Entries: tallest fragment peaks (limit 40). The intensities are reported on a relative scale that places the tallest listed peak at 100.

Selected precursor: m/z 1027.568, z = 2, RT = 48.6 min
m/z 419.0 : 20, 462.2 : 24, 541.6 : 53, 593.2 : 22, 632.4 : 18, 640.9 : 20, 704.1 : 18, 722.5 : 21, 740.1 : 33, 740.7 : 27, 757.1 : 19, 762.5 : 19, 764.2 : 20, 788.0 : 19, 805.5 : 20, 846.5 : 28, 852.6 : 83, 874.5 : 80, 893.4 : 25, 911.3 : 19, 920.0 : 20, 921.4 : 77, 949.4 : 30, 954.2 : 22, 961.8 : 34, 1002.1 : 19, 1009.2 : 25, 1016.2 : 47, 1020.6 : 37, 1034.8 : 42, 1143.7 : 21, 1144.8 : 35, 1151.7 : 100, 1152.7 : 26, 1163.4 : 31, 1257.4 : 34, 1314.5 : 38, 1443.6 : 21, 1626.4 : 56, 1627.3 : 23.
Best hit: LLDGVIEYMPAPVDIPAIK (high)
Formula: C96H156N20O27S
Calculated monoisotopic mass: 2053.1170 Da
Explained intensity: 34%
Taxon: Anaerotignum neopropionicum
Observed mass: 2053.121 Da
Order taken from the database: L1-I6, P12-D14, I15-K19
Ion assignments: 1151.7: y11; 852.6: y8; 541.6: y5; 1314.5: y12; 1020.6: y10; 740.7: b7; 1152.7: y11 iso1; 462.2: y9++; 593.2: b6-H2O; 1443.6: y13; 722.5: b7-H2O or y13++

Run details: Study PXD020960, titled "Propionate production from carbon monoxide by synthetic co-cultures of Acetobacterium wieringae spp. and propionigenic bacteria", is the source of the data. Species listed for the study: Acetobacterium wieringae and Anaerotignum neopropionicum DSM 3847. The study asks how a synthetic co-culture of the carboxydotrophic acetogen Acetobacterium wieringae strain JM and the propionigenic Anaerotignum neopropionicum converts carbon monoxide into propionate. Co-cultures grown on CO with acetate were sampled for proteomics at the acetogenic phase (day 4) and at later propionigenic phases (days 11 and 15); gel lanes were cut into slices and measured separately. The sample was digested using trypsin. MS instrument: LTQ Orbitrap | fragmentation: CID. Fragment masses are of low resolution, good to about 0.5 m/z.